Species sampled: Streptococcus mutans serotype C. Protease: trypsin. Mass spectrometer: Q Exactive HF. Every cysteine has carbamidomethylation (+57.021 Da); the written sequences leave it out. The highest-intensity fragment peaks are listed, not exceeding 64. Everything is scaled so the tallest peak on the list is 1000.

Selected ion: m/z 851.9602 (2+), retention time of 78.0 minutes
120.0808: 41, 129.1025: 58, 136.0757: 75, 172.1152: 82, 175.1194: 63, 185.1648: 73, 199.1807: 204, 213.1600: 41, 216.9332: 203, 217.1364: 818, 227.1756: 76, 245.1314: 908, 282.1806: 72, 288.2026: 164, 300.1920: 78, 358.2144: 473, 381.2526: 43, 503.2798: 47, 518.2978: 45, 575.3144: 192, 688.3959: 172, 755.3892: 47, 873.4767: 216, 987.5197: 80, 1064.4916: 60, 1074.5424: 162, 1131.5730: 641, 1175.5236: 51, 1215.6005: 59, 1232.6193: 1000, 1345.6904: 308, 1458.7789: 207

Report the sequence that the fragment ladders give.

The precursor appears at m/z 851.9602 with charge 2+; its neutral mass is 1701.906 Da.

Series: y; read from: C-terminus; start: water plus a proton (19.018):
y1 175.1194: +156.1016 = R
y2 288.2026: +113.0832 = L/I
y4 518.2978: +230.0952 = a gap (could be E + T, or M + V, in either order)
y5 575.3144: +57.0166 = G
y6 688.3959: +113.0815 = L/I
y8 873.4767: +185.0808 = a gap (could be A + N, or G + Q, in either order)
y9 987.5197: +114.0430 = N
y10 1074.5424: +87.0227 = S
y11 1131.5730: +57.0306 = G
y12 1232.6193: +101.0463 = T
y13 1345.6904: +113.0711 = L/I
y14 1458.7789: +113.0885 = L/I
Subtract the last y ion from the whole peptide (MH+): 244.13 = a gap (could be F + P, or L/I + M, in either order)

Series: b; read from: N-terminus; start: a proton (1.007):
b2 245.1314: +244.1241 = a gap (could be F + P, or L/I + M, in either order)
b3 358.2144: +113.0830 = L/I

Result: [gap 244.1241]LLTGSN[gap 185.0808]LG[gap 230.0952]LR, incomplete where a mass is shown. L stands for leucine or isoleucine, which have the same mass.

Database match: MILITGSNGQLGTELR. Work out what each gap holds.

MI weighs 244.125, for the gap of 244.1241.
GQ weighs 185.080, for the gap of 185.0808.
TE weighs 230.090, for the gap of 230.0952.
Total: 1701.908 Da calculated, 1701.906 Da from the precursor.

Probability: 0.99
Ion assignments: y12 = 1232.6193, b2 = 245.1314, a2 = 217.1364, y11 = 1131.5730, b3 = 358.2144, y13 = 1345.6904, y8 = 873.4767, y14 = 1458.7789, internal IL-28 = 199.1807, y5 = 575.3144, y6 = 688.3959, y2 = 288.2026, y10 = 1074.5424, y9 = 987.5197, internal IL = 227.1756, y1 = 175.1194, y12-17 = 1215.6005, y4 = 518.2978